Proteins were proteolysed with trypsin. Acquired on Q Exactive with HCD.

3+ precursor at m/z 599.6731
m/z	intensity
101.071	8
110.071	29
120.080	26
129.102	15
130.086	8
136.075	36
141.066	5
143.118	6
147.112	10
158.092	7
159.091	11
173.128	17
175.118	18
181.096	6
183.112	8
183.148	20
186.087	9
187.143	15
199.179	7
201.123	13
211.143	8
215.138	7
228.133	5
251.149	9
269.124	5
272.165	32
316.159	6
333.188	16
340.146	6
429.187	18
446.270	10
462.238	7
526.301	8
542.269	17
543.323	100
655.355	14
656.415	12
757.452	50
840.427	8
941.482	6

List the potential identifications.
1) YQHLIGQTVTLPITGR	very high, 99%

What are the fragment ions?
y1 (175.12), y3 (333.19), y4 (446.27), y5 (543.32), y5(2+) (272.17), y7 (757.45), b3 (429.19), b4 (542.27), b5 (655.36), b7 (840.43), b8 (941.48), y1-NH3 (158.09), y3-NH3 (316.16), y5-NH3 (526.30), b8-H2O(2+) (462.24), internal TV-CO (173.13), internal TV-H2O (183.11), internal LP-CO (183.15), internal GQ (186.09), internal TL-CO (187.14), internal TV (201.12), internal LP (211.14), internal TL (215.14), internal HL (251.15), Q immonium (101.07), H immonium (110.07), Y immonium (136.08)

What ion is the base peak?
m/z 543.323, ion y5, the last 5 residues (PITGR), charge 1+.

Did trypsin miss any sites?
None present.